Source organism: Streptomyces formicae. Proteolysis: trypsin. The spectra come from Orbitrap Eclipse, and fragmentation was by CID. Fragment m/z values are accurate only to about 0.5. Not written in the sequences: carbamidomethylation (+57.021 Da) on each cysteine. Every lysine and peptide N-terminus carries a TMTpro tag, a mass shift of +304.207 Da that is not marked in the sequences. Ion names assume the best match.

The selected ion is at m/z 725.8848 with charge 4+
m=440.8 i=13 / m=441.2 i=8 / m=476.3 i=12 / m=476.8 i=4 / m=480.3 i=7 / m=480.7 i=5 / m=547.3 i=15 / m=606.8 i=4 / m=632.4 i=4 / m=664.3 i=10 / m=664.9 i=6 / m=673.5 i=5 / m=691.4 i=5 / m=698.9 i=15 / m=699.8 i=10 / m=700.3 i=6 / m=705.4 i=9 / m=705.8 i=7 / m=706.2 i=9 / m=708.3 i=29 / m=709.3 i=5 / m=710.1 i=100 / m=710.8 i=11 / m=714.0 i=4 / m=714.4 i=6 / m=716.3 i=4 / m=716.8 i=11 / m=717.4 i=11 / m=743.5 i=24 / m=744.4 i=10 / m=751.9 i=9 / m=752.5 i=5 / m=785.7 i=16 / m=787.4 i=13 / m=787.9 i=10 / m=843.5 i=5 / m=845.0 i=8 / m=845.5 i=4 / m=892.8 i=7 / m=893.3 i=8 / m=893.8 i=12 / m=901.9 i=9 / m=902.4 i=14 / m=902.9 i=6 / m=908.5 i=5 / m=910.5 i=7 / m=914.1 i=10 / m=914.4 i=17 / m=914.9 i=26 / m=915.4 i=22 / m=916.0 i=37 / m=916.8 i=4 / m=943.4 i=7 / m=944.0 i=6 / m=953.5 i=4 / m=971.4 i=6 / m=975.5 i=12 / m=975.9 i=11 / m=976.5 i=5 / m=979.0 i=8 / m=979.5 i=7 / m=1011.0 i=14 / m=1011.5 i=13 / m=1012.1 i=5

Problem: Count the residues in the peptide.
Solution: 21 residues.

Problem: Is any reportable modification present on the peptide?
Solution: Yes. Modification list: oxidation on M7.

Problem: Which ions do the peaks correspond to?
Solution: 716.8 is y10++ | 751.9 is y11++ | 787.9 is y12++ | 845.0 is y13++ | 901.9 is y14++ | 975.5 is y15++ | 1011.0 is y16++ | 547.3 is b2 | 743.5 is b4 | 440.8 is b5++ | 476.3 is b6++ | 664.3 is b9++ | 785.7 is y19+++ or b12++ | 744.4 is b4 M+1

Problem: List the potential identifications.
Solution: LEPVHAM[+15.9949]NDAATNQEGPKPTR [near certain]